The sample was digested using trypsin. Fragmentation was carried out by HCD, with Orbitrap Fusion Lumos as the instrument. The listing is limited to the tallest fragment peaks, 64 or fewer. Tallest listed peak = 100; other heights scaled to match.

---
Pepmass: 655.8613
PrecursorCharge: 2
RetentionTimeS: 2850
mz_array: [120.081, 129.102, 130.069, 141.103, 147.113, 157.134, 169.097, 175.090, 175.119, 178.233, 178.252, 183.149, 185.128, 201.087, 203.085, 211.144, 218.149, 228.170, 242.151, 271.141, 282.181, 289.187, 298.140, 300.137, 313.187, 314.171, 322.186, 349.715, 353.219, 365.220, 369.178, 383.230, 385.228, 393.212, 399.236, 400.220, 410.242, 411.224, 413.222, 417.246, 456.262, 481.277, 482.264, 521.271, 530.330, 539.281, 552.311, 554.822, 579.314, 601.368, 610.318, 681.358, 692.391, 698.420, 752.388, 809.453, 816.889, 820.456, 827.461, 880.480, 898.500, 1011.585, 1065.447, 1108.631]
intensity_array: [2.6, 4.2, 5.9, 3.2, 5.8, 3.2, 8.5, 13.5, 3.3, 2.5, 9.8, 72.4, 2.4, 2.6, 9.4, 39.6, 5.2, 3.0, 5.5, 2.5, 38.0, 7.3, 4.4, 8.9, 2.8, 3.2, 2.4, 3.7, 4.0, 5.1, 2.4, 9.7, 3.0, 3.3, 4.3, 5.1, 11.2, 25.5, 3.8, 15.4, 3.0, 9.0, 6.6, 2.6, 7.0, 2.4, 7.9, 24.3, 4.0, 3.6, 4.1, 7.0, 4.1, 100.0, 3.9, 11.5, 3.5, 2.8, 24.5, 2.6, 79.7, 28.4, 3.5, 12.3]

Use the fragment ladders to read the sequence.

Precursor neutral mass is 1309.708 Da (m/z 655.8613, charge state 2+).

Reading from the C-terminal end, the y series starts at water plus a proton (19.018):
y1 147.113: +128.095 = K
y2 218.149: +71.036 = A
y3 289.187: +71.038 = A
y4 417.246: +128.059 = Q
y5 530.330: +113.084 = L/I
y6 601.368: +71.038 = A
y7 698.420: +97.052 = P
y8 827.461: +129.041 = E
y9 898.500: +71.039 = A
y10 1011.585: +113.085 = L/I
y11 1108.631: +97.046 = P
End of the y ladder to MH+: 202.08 = a gap (could be A + M, or T + T, in either order)

b ladder from the N-terminus, baseline proton = 1.007:
b2 203.085: +202.078 = a gap (could be A + M, or D + S, or T + T, in either order)
b3 300.137: +97.052 = P
b4 413.222: +113.085 = L/I

Together the steps give [202.078 Da]PLAEPALQAAK, with each open stretch written as its mass. L stands for leucine or isoleucine, which have the same mass.

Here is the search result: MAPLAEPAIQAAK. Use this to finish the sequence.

MA weighs 202.078, for the gap of 202.078.
Calculated mass 1309.706 Da; observed 1309.708 Da.

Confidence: confident, 99%
Matched peaks: 147.113 y1 +K; 218.149 y2 +A; 289.187 y3 +A; 417.246 y4 +Q; 530.330 y5 +I; 601.368 y6 +A; 698.420 y7 +P; 349.715 y7²⁺; 827.461 y8 +E; 898.500 y9 +A; 1011.585 y10 +L; 1108.631 y11 +P; 554.822 y11²⁺; 203.085 b2 +MA; 300.137 b3 +P; 413.222 b4 +L; 129.102 y1-H2O; 399.236 y4-H2O; 400.220 y4-NH3; 809.453 y8-H2O; 175.090 a2; 385.228 a4; 141.103 AP-CO internal; 157.134 LA-CO internal; 169.097 AP internal; 183.149 PL-CO internal; 185.128 LA internal; 201.087 AE internal; 211.144 PL internal; 242.151 IQ internal; 271.141 QAA internal; 282.181 APL internal; 298.140 AEP internal; 313.187 AIQ internal; 314.171 LAE internal; 353.219 APLA internal; 369.178 AEPA internal; 410.242 PAIQ internal; 411.224 PLAE internal; 481.277 PAIQA internal; 552.311 PAIQAA internal; 579.314 PLAEPA internal